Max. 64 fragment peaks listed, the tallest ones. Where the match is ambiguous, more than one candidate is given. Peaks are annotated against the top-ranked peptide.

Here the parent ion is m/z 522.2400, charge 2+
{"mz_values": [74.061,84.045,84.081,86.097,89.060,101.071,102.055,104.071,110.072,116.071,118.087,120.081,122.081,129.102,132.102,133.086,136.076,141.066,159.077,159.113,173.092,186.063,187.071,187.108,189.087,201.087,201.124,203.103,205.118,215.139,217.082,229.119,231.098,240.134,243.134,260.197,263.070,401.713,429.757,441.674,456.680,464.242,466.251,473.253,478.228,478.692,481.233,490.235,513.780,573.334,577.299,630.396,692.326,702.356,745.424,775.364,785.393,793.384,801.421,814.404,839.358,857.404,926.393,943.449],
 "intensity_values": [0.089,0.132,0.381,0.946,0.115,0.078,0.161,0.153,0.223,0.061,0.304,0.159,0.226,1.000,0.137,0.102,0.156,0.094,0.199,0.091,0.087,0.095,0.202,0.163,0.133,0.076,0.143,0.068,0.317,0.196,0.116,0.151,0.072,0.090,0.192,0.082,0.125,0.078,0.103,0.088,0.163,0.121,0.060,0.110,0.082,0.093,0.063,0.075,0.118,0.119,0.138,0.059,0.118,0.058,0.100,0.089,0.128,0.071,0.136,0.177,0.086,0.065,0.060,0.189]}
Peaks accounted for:
84.045 imm(E-H2O)
84.081 imm(K-NH3)
102.055 imm(E)
118.087 y1+
136.076 imm(Y)
159.077 a2+
187.071 b2+
187.108 y2-H2O+
205.118 y2+
478.228 b4+
577.299 b5+
692.326 b6+
775.364 b7-CH4SO+
839.358 b7+
857.404 y7+
926.393 b8+
Top hit: GEKYVDM(ox)SV
Reliability: 0.99
Mods: oxidation on M7 | Molecular formula: C44H70N10O17S | Calculated mass: 1042.4641 Da | Protein: ATP synthase peripheral stalk subunit OSCP, mitochondrial (ATP5PO, P48047) | Position in protein: 190-198 | Species: Homo sapiens | Measured neutral mass: 1042.465 Da | Order not shown by the fragments: G1-E2, K3-Y4

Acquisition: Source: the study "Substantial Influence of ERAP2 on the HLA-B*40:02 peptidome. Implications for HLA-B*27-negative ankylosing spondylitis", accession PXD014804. The sample was taken from Homo sapiens. Note that the peptides were measured with no protease digestion. Fragmentation was carried out by HCD, with Q Exactive as the instrument.